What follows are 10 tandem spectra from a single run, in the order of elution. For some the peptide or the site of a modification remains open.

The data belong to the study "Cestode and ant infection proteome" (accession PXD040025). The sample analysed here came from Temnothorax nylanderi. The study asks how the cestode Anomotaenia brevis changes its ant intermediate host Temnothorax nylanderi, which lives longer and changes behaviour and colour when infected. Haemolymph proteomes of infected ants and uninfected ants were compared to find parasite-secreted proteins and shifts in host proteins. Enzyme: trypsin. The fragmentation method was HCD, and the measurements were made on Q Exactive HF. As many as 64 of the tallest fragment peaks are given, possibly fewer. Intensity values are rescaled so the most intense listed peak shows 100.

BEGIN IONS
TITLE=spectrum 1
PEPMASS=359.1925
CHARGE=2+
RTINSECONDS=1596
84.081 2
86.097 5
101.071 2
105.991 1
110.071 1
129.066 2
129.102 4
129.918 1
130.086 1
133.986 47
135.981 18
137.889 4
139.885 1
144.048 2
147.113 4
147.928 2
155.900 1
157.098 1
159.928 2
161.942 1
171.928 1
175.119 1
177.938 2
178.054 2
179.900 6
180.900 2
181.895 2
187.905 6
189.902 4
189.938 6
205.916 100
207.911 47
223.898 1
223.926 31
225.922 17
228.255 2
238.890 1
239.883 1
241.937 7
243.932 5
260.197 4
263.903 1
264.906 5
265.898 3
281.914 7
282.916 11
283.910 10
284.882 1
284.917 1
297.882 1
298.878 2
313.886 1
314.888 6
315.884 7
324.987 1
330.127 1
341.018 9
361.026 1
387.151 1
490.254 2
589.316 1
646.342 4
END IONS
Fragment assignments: {"y1": 147.113, "y2": 260.197, "y4": 490.254, "y5": 589.316, "y6": 646.342, "b2": 129.066, "y1-H2O": 129.102, "y1-NH3": 130.086, "a2": 101.071, "imm(K-NH3)": 84.081, "imm(L/I)": 86.097}
Best candidate: AGVDDIK
Estimated probability: 90%
Not ruled out: none found
Calculated monoisotopic mass: 716.3705 Da; Precursor error: -0.0 ppm; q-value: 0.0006

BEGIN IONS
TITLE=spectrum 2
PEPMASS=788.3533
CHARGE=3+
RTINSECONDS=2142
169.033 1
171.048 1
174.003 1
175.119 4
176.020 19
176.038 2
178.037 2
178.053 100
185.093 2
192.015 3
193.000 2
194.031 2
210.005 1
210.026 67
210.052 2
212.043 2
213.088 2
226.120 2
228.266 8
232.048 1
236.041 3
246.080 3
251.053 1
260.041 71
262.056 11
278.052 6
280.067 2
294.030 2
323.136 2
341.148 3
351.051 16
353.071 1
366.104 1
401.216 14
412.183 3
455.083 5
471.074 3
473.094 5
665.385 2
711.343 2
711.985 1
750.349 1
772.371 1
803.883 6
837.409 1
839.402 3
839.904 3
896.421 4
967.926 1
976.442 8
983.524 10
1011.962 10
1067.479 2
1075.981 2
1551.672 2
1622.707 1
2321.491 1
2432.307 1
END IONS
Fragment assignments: {"y1": 175.119, "y3": 401.216, "y12++": 711.343, "y14++": 803.883, "y15++": 839.402, "y16++": 896.421, "y17++": 976.442, "y18++": 1011.962, "y19++": 1075.981, "b2": 213.088, "b3": 341.148, "b4": 412.183, "y17-NH3++": 967.926, "y19-NH3++": 1067.479, "b3-H2O": 323.136, "a2": 185.093, "y15++ isotope": 839.904}
Best candidate: DPQAC(cam)NAGQAQYNSVSRDPER
Estimated probability: 90%
Not ruled out: none found
Calculated monoisotopic mass: 2362.0356 Da; Precursor error: +1.0 ppm; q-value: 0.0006

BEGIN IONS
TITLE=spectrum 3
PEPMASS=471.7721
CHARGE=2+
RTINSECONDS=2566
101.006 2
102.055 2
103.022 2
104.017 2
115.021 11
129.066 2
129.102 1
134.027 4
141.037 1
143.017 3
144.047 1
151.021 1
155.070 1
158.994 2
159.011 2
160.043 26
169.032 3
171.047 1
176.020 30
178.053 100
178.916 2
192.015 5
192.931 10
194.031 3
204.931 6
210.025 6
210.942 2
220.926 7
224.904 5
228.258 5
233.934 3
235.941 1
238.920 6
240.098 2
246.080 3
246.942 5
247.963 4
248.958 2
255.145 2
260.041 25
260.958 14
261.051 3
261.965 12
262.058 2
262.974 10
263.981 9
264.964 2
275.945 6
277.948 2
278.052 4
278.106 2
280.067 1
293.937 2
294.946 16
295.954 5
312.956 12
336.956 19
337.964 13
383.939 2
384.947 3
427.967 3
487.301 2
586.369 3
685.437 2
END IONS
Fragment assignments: {"y4": 487.301, "y5": 586.369, "y6": 685.437, "b2-H2O": 240.098, "a1": 102.055}
Best candidate: EQVVQALR
Estimated probability: 90%
Not ruled out: none found
Calculated monoisotopic mass: 941.5294 Da; Precursor error: +0.2 ppm; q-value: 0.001

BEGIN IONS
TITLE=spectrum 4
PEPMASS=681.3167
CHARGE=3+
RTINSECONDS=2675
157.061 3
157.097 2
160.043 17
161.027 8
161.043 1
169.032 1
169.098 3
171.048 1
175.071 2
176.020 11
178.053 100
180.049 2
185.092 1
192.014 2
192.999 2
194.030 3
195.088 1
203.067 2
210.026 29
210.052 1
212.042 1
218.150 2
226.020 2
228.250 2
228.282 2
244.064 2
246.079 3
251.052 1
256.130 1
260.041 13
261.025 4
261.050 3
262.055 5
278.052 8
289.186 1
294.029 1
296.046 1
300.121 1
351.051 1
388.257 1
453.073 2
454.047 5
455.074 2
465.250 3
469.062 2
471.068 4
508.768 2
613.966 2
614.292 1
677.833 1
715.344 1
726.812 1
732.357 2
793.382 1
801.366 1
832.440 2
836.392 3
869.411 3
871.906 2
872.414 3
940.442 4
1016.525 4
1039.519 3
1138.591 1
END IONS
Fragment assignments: {"y2": 218.150, "y3": 289.186, "y4": 388.257, "y7": 732.357, "y8": 869.411, "y9": 940.442, "y10": 1039.519, "y11": 1138.591, "y13++": 677.833, "y16++": 836.392, "y17++": 871.906, "y18+++": 613.966, "b2": 203.067, "b3": 300.121, "a2": 175.071, "y17++ isotope": 872.414}
Best candidate: SDPASTESEVVAHDNDVAAK
Estimated probability: 90%
Not ruled out: none found
Calculated monoisotopic mass: 2040.9236 Da; Precursor error: +2.3 ppm; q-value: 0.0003

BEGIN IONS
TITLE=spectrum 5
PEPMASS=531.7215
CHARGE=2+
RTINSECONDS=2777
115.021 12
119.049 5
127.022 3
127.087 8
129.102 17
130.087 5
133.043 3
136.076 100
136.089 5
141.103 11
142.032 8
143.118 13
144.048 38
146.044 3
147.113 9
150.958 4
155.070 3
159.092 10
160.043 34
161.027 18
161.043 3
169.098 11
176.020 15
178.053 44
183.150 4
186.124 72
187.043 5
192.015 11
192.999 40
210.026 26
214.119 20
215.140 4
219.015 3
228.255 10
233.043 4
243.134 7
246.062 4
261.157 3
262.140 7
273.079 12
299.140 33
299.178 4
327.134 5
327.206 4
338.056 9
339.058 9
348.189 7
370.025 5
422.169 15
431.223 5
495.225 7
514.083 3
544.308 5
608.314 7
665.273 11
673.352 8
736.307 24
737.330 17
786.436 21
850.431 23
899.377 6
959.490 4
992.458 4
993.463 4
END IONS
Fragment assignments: {"y1": 147.113, "y2": 262.140, "y3": 422.169, "y5": 665.273, "y6": 736.307, "y7": 899.377, "b2": 327.134, "y1-H2O": 129.102, "y1-NH3": 130.087, "a2": 299.140, "imm(C(cam))": 133.043, "imm(Y)": 136.076, "imm(W)": 159.092}
Best candidate: YYAGWC(cam)DK
Estimated probability: 99%
Not ruled out: none found
Calculated monoisotopic mass: 1061.4277 Da; Precursor error: +0.7 ppm; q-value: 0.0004

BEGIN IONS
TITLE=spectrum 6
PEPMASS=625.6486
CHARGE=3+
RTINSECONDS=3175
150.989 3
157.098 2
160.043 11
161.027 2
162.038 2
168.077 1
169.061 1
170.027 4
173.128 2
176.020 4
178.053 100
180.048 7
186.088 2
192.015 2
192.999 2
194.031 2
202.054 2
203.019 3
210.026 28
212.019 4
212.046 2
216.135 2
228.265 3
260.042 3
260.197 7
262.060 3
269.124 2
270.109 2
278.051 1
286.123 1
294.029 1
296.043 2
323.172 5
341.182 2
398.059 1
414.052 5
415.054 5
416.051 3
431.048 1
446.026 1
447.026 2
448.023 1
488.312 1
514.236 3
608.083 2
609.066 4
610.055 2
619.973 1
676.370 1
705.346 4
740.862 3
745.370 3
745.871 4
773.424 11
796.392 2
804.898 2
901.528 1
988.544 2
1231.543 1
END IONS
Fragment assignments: {"y2": 260.197, "y4": 488.312, "y6": 676.370, "y7": 773.424, "y9": 988.544, "y14++": 745.370, "b2": 186.088, "b2-H2O": 168.077, "b2-NH3": 169.061, "b3-H2O": 269.124, "b3-NH3": 270.109, "parent-NH3+++": 619.973, "y14++ isotope": 745.871}
Best candidate: QGTVGDNNTSKPGMLDLK
Estimated probability: 90%
Not ruled out: none found
Calculated monoisotopic mass: 1873.9204 Da; Precursor error: +1.9 ppm; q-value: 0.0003

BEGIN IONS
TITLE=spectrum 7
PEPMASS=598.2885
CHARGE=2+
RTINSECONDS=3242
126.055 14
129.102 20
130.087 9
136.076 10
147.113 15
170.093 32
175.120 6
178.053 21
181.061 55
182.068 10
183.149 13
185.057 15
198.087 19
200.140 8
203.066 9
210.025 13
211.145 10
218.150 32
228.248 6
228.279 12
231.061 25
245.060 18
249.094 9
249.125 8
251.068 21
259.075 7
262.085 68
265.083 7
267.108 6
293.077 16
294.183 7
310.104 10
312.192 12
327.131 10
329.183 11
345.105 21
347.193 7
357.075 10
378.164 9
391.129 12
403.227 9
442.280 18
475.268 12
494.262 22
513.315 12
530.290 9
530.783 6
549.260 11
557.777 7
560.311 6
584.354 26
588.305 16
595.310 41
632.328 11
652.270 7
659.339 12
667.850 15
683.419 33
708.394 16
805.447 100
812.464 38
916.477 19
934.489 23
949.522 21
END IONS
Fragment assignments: {"y1": 147.113, "y2": 218.150, "y3": 347.193, "y4": 494.262, "y5": 595.310, "y6": 708.394, "y7": 805.447, "y7++": 403.227, "y8": 934.489, "b2": 262.085, "b3": 391.129, "y1-H2O": 129.102, "y1-NH3": 130.087, "y2-H2O": 200.140, "y3-H2O": 329.183, "y8-H2O": 916.477, "b2-CH4SO": 198.087, "b2-NH3": 245.060, "b3-CH4SO": 327.131, "internal-PIT-H2O": 294.183, "internal-PIT": 312.192, "internal-TFE": 378.164, "internal-PITFE": 588.305, "internal-PITFEA": 659.339}
Best candidate: NM(ox)EPITFEAK
Estimated probability: 99%
Not ruled out: none found
Calculated monoisotopic mass: 1194.5591 Da; Precursor error: +2.8 ppm; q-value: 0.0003

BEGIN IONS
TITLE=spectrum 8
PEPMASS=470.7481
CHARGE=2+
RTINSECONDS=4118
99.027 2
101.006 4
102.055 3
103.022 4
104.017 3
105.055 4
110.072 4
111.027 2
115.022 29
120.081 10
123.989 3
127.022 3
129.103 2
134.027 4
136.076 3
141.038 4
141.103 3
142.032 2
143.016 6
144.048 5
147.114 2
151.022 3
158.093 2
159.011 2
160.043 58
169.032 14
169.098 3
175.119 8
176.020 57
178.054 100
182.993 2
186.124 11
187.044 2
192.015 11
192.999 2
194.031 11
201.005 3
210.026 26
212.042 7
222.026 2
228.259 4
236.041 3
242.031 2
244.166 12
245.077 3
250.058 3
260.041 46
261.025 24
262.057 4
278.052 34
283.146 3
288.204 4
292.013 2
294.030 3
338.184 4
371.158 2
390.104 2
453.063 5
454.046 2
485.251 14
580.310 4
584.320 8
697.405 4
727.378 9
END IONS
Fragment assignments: {"y1": 175.119, "y2": 288.204, "y4": 580.310, "y5": 727.378, "y1-NH3": 158.093, "a2": 186.124, "imm(E)": 102.055, "imm(F)": 120.081, "imm(Y)": 136.076}
Best candidate: NVFYELR
Estimated probability: 75%
Not ruled out: none of these [25%]

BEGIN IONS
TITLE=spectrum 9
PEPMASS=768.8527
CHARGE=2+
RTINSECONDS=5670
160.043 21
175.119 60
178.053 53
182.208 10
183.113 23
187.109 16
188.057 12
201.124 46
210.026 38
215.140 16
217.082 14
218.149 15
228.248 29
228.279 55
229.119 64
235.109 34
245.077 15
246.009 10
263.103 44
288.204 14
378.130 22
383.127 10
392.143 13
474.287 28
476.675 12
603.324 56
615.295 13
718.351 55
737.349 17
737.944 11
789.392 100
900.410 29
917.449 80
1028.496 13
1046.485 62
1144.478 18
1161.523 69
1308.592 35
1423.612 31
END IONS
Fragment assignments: {"y1": 175.119, "y2": 288.204, "y3": 474.287, "y4": 603.324, "y5": 718.351, "y6": 789.392, "y7": 917.449, "y8": 1046.485, "y9": 1161.523, "y10": 1308.592, "y11": 1423.612, "b2": 229.119, "y7-NH3": 900.410, "y8-H2O": 1028.496, "y9-NH3": 1144.478, "a2": 201.124, "internal-DE-CO": 217.082, "internal-DF-CO": 235.109, "internal-DE": 245.077, "internal-DF": 263.103, "internal-DFD": 378.130}
Best candidate: LDFDEQADEWLR
Estimated probability: 99%
Not ruled out: none found
Calculated monoisotopic mass: 1535.6892 Da; Precursor error: +1.0 ppm; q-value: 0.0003

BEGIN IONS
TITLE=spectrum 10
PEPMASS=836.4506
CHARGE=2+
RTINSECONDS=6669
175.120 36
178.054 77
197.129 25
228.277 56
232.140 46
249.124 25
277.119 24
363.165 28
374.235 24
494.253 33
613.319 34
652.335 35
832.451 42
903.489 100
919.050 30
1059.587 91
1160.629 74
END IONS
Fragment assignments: {"y1": 175.120, "y2": 232.140, "y8": 832.451, "y9": 903.489, "y11": 1059.587, "y12": 1160.629, "b6": 613.319, "b7-H2O": 652.335, "a2": 197.129}
Best candidate: (pyro)-QISSLTGVATSIEGIGR
Estimated probability: 90%
Not ruled out: none found
Calculated monoisotopic mass: 1670.8839 Da; Precursor error: +1.6 ppm; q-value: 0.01